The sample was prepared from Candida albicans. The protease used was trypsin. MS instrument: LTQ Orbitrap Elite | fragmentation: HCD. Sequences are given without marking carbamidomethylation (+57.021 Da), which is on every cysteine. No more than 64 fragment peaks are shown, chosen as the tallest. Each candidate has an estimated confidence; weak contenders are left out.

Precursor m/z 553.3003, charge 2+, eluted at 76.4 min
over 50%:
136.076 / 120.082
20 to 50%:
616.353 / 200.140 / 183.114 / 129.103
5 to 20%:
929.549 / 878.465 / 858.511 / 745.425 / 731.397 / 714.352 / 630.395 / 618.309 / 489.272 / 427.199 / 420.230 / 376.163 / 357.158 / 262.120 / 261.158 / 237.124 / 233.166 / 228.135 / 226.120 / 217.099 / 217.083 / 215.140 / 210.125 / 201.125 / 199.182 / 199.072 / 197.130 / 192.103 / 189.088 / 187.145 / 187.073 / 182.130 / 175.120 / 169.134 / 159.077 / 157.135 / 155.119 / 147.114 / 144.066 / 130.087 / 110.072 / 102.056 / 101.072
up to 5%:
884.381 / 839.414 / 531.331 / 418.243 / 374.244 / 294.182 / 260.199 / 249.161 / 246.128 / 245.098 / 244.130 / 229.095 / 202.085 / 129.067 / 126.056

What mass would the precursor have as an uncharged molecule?
With 1.00728 as the proton mass, (m/z − 1.00728) × 2 = 1104.586 Da.

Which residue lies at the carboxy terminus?
Lysine [K].

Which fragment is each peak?
y1 = 147.11, y2 = 261.16, y3 = 374.24, y4 = 489.27, y5 = 618.31, y6 = 731.40, y7 = 878.47, b2 = 228.14, y1-H2O = 129.10, y1-NH3 = 130.09, y2-NH3 = 244.13, b2-H2O = 210.13, b6-H2O = 714.35, a1 = 101.07, a2 = 200.14, Imm-E = 102.06, Imm-F = 120.08

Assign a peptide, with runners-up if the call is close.
#1 QVFLEDLNK (confidence 99%)

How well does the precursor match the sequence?
Calculated m/z: 553.2980; error: +4.1 ppm.